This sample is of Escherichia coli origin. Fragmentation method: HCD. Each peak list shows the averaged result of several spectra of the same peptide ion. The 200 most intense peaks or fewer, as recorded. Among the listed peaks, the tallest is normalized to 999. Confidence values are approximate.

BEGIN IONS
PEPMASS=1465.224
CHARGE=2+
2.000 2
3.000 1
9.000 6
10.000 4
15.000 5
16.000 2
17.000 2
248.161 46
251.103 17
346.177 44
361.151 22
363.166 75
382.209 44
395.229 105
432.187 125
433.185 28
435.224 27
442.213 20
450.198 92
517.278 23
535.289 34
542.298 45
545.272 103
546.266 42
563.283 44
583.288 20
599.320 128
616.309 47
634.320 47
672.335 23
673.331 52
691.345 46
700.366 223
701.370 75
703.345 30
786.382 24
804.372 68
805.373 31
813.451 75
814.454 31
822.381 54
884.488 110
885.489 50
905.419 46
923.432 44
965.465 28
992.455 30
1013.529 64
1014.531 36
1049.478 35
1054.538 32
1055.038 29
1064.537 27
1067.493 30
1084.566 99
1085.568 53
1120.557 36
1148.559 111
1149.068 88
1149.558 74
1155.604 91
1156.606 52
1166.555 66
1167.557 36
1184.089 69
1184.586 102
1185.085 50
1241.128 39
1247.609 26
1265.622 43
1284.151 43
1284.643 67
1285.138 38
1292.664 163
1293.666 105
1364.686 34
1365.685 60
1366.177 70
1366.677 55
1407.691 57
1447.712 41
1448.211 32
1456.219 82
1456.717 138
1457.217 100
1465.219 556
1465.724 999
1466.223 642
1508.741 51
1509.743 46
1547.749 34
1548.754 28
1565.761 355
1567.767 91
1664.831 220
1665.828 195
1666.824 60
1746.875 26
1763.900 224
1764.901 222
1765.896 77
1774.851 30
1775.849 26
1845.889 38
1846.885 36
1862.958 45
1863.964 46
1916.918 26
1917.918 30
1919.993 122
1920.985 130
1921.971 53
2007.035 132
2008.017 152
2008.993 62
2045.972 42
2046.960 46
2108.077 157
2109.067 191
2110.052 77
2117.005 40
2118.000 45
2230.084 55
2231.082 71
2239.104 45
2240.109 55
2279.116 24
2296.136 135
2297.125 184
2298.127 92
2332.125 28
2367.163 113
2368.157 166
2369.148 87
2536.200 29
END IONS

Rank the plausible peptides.
AQYSIAGMTSGVVVGTDHAAEAITGFFTK
Reliability: confident, 99%
Runners-up: nothing close

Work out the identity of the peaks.
y2 248.161
y3 395.229
y4 542.298
y5 599.320
y6 700.366
y7 813.451
y8 884.488
y9 1013.529
y10 1084.566
y11 1155.604
y12 1292.664
y13 1407.691
y14 1508.741
y15 1565.761
y16 1664.831
y17 1763.900
y18 1862.958
y19 1919.993
y20 2007.035
y21 2108.077
y21²⁺ 1054.538
y22 2239.104
y23 2296.136
y23²⁺ 1148.559
y24 2367.163
y24²⁺ 1184.089
y26²⁺ 1284.151
y27²⁺ 1365.685
b3 363.166
b4 450.198
b5 563.283
b6 634.320
b7 691.345
b8 822.381
b9 923.432
b11 1067.493
b12 1166.555
b13 1265.622
b14 1364.686
b18 1774.851
b19 1845.889
b20 1916.918
b21 2045.972
b22 2117.005
b23 2230.084
y15-H2O 1547.749
y17-NH3 1746.875
y23-NH3 2279.116
b4-H2O 432.187
b5-H2O 545.272
b6-H2O 616.309
b7-H2O 673.331
b8-H2O 804.372
b9-H2O 905.419
b10-H2O 992.455
b11-H2O 1049.478
b13-H2O 1247.609
a5 535.289
prec-H2O²⁺ 1456.219
prec²⁺ 1465.219
YS internal 251.103
AGMT internal 361.151
YSIA internal 435.224
b4-H2O iso1 433.185
b5-H2O iso1 546.266
y6 iso1 701.370
b8-H2O iso1 805.373
y7 iso1 814.454
y8 iso1 885.489
y9 iso1 1014.531
y21²⁺ iso1 1055.038
y10 iso1 1085.568
y23²⁺ iso1 1149.068
y23²⁺ iso2 1149.558
y11 iso1 1156.606
b12 iso1 1167.557
y24²⁺ iso1 1184.586
y24²⁺ iso2 1185.085
y26²⁺ iso1 1284.643
y26²⁺ iso2 1285.138
y12 iso1 1293.666
y27²⁺ iso1 1366.177
y27²⁺ iso2 1366.677
prec-H2O²⁺ iso1 1456.717
prec-H2O²⁺ iso2 1457.217
prec²⁺ iso1 1465.724
prec²⁺ iso2 1466.223
y14 iso1 1509.743
y15-H2O iso1 1548.754
y16 iso1 1665.828
y16 iso2 1666.824
y17 iso1 1764.901
y17 iso2 1765.896
b18 iso1 1775.849
b19 iso1 1846.885
y18 iso1 1863.964
b20 iso1 1917.918
y19 iso1 1920.985
y19 iso2 1921.971
y20 iso1 2008.017
y20 iso2 2008.993
b21 iso1 2046.960
y21 iso1 2109.067
y21 iso2 2110.052
b22 iso1 2118.000
b23 iso1 2231.082
y22 iso1 2240.109
y23 iso1 2297.125
y23 iso2 2298.127
y24 iso1 2368.157
y24 iso2 2369.148

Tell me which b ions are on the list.
b3, b4, b5, b6, b7, b8, b9, b11, b12, b13, b14, b18, b19, b20, b21, b22 and b23.

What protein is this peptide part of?
NH(3)-dependent NAD(+) synthetase (nadE, P18843), residues 145 to 173.